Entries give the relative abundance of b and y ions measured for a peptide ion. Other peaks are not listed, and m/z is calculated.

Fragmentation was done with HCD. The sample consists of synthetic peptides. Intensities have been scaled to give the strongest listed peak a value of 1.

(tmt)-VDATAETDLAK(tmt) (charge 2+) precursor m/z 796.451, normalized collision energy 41
329.239 ... 0.270 = b1
376.276 ... 0.440 = y1
444.266 ... 1.000 = b2
447.313 ... 0.250 = y2
515.303 ... 0.280 = b3
560.397 ... 0.360 = y3
616.350 ... 0.310 = b4
675.424 ... 0.080 = y4
687.387 ... 0.200 = b5
776.472 ... 0.090 = y5
816.430 ... 0.200 = b6
905.514 ... 0.060 = y6
917.478 ... 0.040 = b7
976.551 ... 0.040 = y7
1032.505 ... 0.400 = b8
1077.599 ... 0.030 = y8
1145.589 ... 0.070 = b9
1148.636 ... 0.050 = y9
1216.626 ... 0.030 = b10
1263.663 ... 0.030 = y10

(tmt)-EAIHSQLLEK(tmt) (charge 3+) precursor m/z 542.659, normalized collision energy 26
340.700 ... 0.120 = b4^2
376.276 ... 0.110 = y1
384.216 ... 0.120 = b5^2
448.245 ... 0.430 = b6^2
473.792 ... 0.030 = y6^2
504.787 ... 0.590 = b7^2
505.318 ... 0.360 = y2
542.322 ... 0.820 = y7^2
543.334 ... 1.000 = b3
561.329 ... 0.260 = b8^2
618.402 ... 0.390 = y3
625.851 ... 0.110 = b9^2
680.393 ... 0.100 = b4
731.486 ... 0.200 = y4
767.425 ... 0.030 = b5
859.545 ... 0.040 = y5
946.577 ... 0.060 = y6

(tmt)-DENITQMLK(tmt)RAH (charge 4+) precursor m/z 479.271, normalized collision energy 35
156.077 ... 1.000 = y1
227.114 ... 0.020 = y2
345.197 ... 0.190 = b1
370.740 ... 0.010 = y4^2
405.239 ... 0.010 = y8^3
427.282 ... 0.070 = y5^2
474.240 ... 0.240 = b2
492.802 ... 0.240 = y6^2
556.832 ... 0.370 = y7^2
563.324 ... 0.030 = b10^3
587.003 ... 0.510 = b11^3
588.283 ... 0.550 = b3
607.355 ... 0.430 = y8^2
663.898 ... 0.020 = y9^2
701.367 ... 0.110 = b4
802.414 ... 0.050 = b5

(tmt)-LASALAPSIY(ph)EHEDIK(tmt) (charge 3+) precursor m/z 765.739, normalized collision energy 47
343.254 ... 0.390 = b1
376.276 ... 0.510 = y1
414.291 ... 0.330 = b2
435.748 ... 0.060 = y5^2
489.360 ... 0.450 = y2
501.323 ... 0.600 = b3
572.361 ... 1.000 = b4
604.387 ... 0.220 = y3
621.784 ... 0.010 = y7^2
685.445 ... 0.590 = b5
733.429 ... 0.160 = y4
756.482 ... 0.380 = b6
870.488 ... 0.060 = y5
940.567 ... 0.040 = b8
999.531 ... 0.010 = y6

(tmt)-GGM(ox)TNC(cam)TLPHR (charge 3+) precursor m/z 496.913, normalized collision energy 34
175.119 ... 0.210 = y1
205.119 ... 0.220 = y3^2
261.661 ... 0.020 = y4^2
312.178 ... 0.090 = y2
344.213 ... 0.120 = b2
392.200 ... 0.110 = y6^2
409.231 ... 1.000 = y3
449.222 ... 0.010 = y7^2
491.249 ... 0.300 = b3
522.315 ... 0.280 = y4
592.296 ... 0.090 = b4
623.362 ... 0.300 = y5
706.339 ... 0.170 = b5
783.393 ... 0.220 = y6
866.370 ... 0.020 = b6
897.436 ... 0.030 = y7
967.417 ... 0.040 = b7
1080.502 ... 0.020 = b8

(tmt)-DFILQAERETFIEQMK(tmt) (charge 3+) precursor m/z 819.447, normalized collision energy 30
345.197 ... 0.839 = b1
376.276 ... 1.000 = y1
492.266 ... 0.274 = b2
507.316 ... 0.323 = y2
601.840 ... 0.290 = b8^2
605.350 ... 0.468 = b3
635.375 ... 0.452 = y3
666.361 ... 0.161 = b9^2
705.884 ... 0.403 = y9^2
716.885 ... 0.161 = b10^2
718.434 ... 0.355 = b4
764.417 ... 0.484 = y4
770.406 ... 0.081 = y10^2
790.420 ... 0.274 = b11^2
805.924 ... 0.145 = y11^2
846.492 ... 0.355 = b5
846.962 ... 0.226 = b12^2
869.953 ... 0.177 = y12^2
877.501 ... 0.258 = y5
911.483 ... 0.403 = b13^2
917.529 ... 0.226 = b6
926.495 ... 0.274 = y13^2
975.512 ... 0.258 = b14^2
983.037 ... 0.177 = y14^2
1024.570 ... 0.145 = y6
1041.032 ... 0.161 = b15^2
1046.572 ... 0.177 = b7
1056.572 ... 0.387 = y15^2
1125.618 ... 0.113 = y7
1254.660 ... 0.129 = y8

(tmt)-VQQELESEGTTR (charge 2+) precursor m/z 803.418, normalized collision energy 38
175.119 ... 0.630 = y1
276.167 ... 0.130 = y2
329.239 ... 1.000 = b1
377.214 ... 0.050 = y3
434.236 ... 0.790 = y4
457.297 ... 0.500 = b2
563.278 ... 0.070 = y5
585.356 ... 0.230 = b3
650.310 ... 0.420 = y6
714.398 ... 0.460 = b4
779.353 ... 0.100 = y7
827.482 ... 0.220 = b5
892.437 ... 0.200 = y8
956.525 ... 0.270 = b6
1021.480 ... 0.110 = y9
1043.557 ... 0.100 = b7
1149.538 ... 0.110 = y10
1172.600 ... 0.110 = b8
1229.621 ... 0.060 = b9
1277.597 ... 0.240 = y11
1330.669 ... 0.030 = b10
1431.716 ... 0.060 = b11

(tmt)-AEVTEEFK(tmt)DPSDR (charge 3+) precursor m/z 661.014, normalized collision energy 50
175.119 ... 0.970 = y1
290.146 ... 0.080 = y2
301.207 ... 0.330 = b1
377.178 ... 0.060 = y3
430.250 ... 0.660 = b2
474.231 ... 1.000 = y4
529.318 ... 0.180 = b3
630.366 ... 0.100 = b4
759.409 ... 0.080 = b5
888.451 ... 0.050 = b6

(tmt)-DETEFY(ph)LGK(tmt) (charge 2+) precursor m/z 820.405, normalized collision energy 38
345.197 ... 1.000 = b1
376.276 ... 0.880 = y1
433.297 ... 0.580 = y2
474.240 ... 0.460 = b2
546.381 ... 0.320 = y3
575.287 ... 0.300 = b3
704.330 ... 0.500 = b4
789.411 ... 0.160 = y4
851.398 ... 0.310 = b5
936.479 ... 0.180 = y5
1065.522 ... 0.020 = y6
1094.428 ... 0.190 = b6
1166.570 ... 0.120 = y7
1207.512 ... 0.080 = b7
1264.534 ... 0.050 = b8
1295.612 ... 0.050 = y8

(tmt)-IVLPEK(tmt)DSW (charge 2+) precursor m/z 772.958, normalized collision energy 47
205.097 ... 0.010 = y1
343.254 ... 1.000 = b1
442.323 ... 0.760 = b2
555.407 ... 0.240 = b3
627.397 ... 0.050 = b7^2
764.414 ... 0.100 = y4
781.502 ... 0.020 = b5
893.457 ... 0.030 = y5
990.509 ... 0.220 = y6
1103.593 ... 0.040 = y7
1202.662 ... 0.020 = y8

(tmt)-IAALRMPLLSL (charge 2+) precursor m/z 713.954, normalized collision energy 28
219.134 ... 0.182 = y2
343.254 ... 0.636 = b1
414.291 ... 0.091 = b2
443.281 ... 0.091 = b6^2
485.328 ... 0.091 = b3
542.355 ... 0.091 = y5
548.349 ... 0.182 = b8^2
604.891 ... 1.000 = b9^2
648.407 ... 0.909 = b10^2
885.554 ... 0.091 = b6
1084.655 ... 0.455 = y10
1208.775 ... 0.091 = b9